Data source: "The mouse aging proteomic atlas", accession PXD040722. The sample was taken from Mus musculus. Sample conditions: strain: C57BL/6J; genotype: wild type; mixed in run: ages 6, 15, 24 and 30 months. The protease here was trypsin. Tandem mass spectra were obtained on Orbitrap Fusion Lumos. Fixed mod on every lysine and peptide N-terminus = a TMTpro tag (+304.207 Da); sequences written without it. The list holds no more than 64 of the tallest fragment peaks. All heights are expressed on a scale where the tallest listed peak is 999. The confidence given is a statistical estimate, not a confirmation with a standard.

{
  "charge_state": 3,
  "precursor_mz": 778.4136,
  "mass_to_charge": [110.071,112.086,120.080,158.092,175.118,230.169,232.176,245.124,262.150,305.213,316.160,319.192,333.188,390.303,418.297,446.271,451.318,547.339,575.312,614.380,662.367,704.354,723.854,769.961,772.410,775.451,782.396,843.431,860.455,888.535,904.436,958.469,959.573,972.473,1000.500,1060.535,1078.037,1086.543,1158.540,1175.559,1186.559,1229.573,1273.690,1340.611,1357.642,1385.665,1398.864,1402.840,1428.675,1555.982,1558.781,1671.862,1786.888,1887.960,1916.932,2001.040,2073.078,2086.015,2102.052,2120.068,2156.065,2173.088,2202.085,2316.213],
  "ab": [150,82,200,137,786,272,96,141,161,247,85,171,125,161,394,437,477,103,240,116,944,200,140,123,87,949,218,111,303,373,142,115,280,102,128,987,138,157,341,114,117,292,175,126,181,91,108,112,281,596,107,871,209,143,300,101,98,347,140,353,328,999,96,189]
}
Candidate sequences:
- LEDLLAQADAEREELASR, 0.99
Modified residues: only the fixed ones
Theoretical neutral mass: 2332.2195 Da
Backbone bonds with an ion: 15 of 17
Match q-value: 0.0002
From protein: Ciliary rootlet coiled-coil protein 2 (Crocc2, F6XLV1)
Taxon: Mus musculus
Neutral mass: 2332.219 Da
Assigned peaks: 175.118 [y1]; 262.150 [y2]; 333.188 [y3]; 446.271 [y4]; 575.312 [y5]; 704.354 [y6]; 860.455 [y7]; 1060.535 [y9]; 1175.559 [y10]; 1558.781 [y14]; 1671.862 [y15]; 1786.888 [y16]; 958.469 [y17++]; 418.297 [b1]; 547.339 [b2]; 662.367 [b3]; 775.451 [b4]; 888.535 [b5]; 959.573 [b6]; 1273.690 [b9]; 1887.960 [b14]; 2001.040 [b15]; 158.092 [y1-NH3]; 245.124 [y2-NH3]; 316.160 [y3-NH3]; 843.431 [y7-NH3]; 972.473 [y8-NH3]; 1158.540 [y10-NH3]; 1229.573 [y11-NH3]; 1357.642 [y12-NH3]; 1428.675 [y13-NH3]; 390.303 [a1]; 772.410 [precursor-H2O+++]; 112.086 [R-NH3 immonium]; 305.213 [tag ion]